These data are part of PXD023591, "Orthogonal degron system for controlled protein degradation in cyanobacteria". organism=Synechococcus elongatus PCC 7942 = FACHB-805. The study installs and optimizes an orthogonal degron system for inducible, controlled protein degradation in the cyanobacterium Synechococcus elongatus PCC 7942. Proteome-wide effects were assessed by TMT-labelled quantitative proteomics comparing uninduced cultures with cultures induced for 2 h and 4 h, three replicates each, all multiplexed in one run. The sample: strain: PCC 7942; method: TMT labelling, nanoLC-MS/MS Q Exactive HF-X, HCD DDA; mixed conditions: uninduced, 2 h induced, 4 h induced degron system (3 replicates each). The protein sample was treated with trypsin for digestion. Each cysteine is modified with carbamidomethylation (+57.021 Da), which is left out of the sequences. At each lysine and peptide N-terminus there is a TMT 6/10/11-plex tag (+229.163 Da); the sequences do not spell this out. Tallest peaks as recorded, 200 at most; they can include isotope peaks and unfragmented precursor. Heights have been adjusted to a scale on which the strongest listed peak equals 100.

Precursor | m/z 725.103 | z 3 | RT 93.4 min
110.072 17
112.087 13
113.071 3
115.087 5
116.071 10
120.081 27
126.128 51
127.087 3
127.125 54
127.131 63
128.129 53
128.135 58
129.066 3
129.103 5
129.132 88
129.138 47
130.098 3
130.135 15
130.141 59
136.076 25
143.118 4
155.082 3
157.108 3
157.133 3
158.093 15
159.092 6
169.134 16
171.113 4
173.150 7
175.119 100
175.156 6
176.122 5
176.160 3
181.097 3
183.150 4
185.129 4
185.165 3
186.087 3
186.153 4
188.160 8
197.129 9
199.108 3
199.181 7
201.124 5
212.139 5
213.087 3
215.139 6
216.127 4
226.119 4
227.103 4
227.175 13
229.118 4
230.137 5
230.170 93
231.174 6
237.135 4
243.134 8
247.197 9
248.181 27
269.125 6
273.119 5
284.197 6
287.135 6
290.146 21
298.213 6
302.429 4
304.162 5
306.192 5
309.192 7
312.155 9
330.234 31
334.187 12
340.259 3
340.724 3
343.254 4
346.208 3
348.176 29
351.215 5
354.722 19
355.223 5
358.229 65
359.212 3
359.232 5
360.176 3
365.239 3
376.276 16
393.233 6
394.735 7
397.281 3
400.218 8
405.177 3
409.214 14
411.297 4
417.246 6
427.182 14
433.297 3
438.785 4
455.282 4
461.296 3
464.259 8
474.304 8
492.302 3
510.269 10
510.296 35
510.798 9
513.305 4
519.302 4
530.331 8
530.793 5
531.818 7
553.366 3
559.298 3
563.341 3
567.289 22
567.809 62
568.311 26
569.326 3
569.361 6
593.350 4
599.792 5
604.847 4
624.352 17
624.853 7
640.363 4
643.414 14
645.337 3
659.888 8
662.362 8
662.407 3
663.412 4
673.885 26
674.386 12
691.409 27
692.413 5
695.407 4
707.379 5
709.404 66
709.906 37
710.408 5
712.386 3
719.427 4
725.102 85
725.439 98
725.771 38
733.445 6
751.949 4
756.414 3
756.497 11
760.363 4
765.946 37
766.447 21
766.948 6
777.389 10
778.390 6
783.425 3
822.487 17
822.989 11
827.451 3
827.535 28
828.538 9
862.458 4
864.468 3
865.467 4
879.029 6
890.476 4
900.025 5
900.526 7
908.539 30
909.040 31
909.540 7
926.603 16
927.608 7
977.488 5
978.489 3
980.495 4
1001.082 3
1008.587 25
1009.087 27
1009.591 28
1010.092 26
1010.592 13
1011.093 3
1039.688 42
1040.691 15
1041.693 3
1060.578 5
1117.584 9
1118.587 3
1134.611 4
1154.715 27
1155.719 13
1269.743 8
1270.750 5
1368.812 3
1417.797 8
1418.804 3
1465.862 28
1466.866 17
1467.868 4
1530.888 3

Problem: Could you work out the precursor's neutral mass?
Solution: Using (m/z − 1.00728) × 3, the mass is 2172.287 Da.

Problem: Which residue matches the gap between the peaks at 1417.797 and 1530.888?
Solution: Difference 113.091, in line with leucine or isoleucine (L/I) (residue mass 113.084).

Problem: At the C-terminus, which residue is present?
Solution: Arginine (R)

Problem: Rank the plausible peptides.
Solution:
* QPPRPVDDLVAILLLER | 99%

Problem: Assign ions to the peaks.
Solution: 112.087 -> imm R-NH3 | 126.128 -> tag reporter | 127.125 -> tag reporter | 127.131 -> tag reporter | 128.129 -> tag reporter | 128.135 -> tag reporter | 129.132 -> tag reporter | 129.138 -> tag reporter | 130.135 -> tag reporter | 130.141 -> tag reporter | 143.118 -> internal VA-CO | 157.108 -> y1-H2O | 157.133 -> internal AI-CO | 158.093 -> y1-NH3 | 169.134 -> internal PV-CO | 171.113 -> internal VA | 175.119 -> y1 | 176.122 -> y1+i | 185.129 -> internal AI | 197.129 -> internal PV | 199.181 -> internal IL-CO | 201.124 -> internal DL-CO | 215.139 -> internal LE-CO | 227.175 -> internal IL | 229.118 -> internal DL | 230.170 -> cleaved tag | 231.174 -> cleaved tag+i | 243.134 -> internal LE | 284.197 -> internal LVA | 287.135 -> y2-NH3 | 298.213 -> internal AIL | 304.162 -> y2 | 312.155 -> internal PVD | 330.234 -> a1 | 340.259 -> internal ILL | 346.208 -> b4-NH3^2 | 351.215 -> internal PPR | 354.722 -> b4^2 | 355.223 -> b4^2+i | 358.229 -> b1 | 359.232 -> b1+i | 394.735 -> b5-NH3^2 | 397.281 -> internal LVAI | 400.218 -> y3-NH3 | 411.297 -> internal AILL | 417.246 -> y3 | 427.182 -> internal PVDD | 455.282 -> b2 | 510.296 -> b7^2 | 510.798 -> b7^2+i | 513.305 -> y4-NH3 | 530.331 -> y4 | 559.298 -> b8-NH3^2 | 567.809 -> b8^2 | 568.311 -> b8^2+i | 624.352 -> b9^2 | 624.853 -> b9^2+i | 643.414 -> y5 | 662.362 -> internal PPRPVD | 673.885 -> b10^2 | 674.386 -> b10^2+i | 691.409 -> b4-NH3 | 692.413 -> b4-NH3+i | 709.404 -> b11^2 | 709.906 -> b11^2+i | 710.408 -> b11^2+2i | 719.427 -> parent-NH3^3 | 725.102 -> parent^3 | 725.439 -> parent^3+i | 725.771 -> parent^3+2i | 756.497 -> y6 | 765.946 -> b12^2 | 766.447 -> b12^2+i | 766.948 -> b12^2+2i | 822.487 -> b13^2 | 822.989 -> b13^2+i | 827.535 -> y7 | 828.538 -> y7+i | 879.029 -> b14^2 | 900.025 -> y16-NH3^2 | 900.526 -> y16-NH3^2+i | 908.539 -> y16^2 | 909.040 -> y16^2+i | 909.540 -> y16^2+2i | 926.603 -> y8 | 927.608 -> y8+i | 1039.688 -> y9 | 1040.691 -> y9+i | 1041.693 -> y9+2i | 1117.584 -> b8-NH3 | 1118.587 -> b8-NH3+i | 1134.611 -> b8 | 1154.715 -> y10 | 1155.719 -> y10+i | 1269.743 -> y11 | 1270.750 -> y11+i | 1368.812 -> y12 | 1417.797 -> b11 | 1418.804 -> b11+i | 1465.862 -> y13 | 1466.866 -> y13+i | 1467.868 -> y13+2i | 1530.888 -> b12

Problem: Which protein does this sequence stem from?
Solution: Resolvase, RNase H-like fold (Synpcc7942_0129, Q31S08), residues 116 to 132.

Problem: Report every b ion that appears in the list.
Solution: b1, b2, b4, b7, b8, b9, b10, b11, b12, b13 and b14.

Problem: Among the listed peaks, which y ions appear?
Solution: y1, y2, y3, y4, y5, y6, y7, y8, y9, y10, y11, y12, y13 and y16.

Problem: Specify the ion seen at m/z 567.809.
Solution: The ion b8^2 accounts for m/z 567.809: the first 8 residues (QPPRPVDD), charge 2+.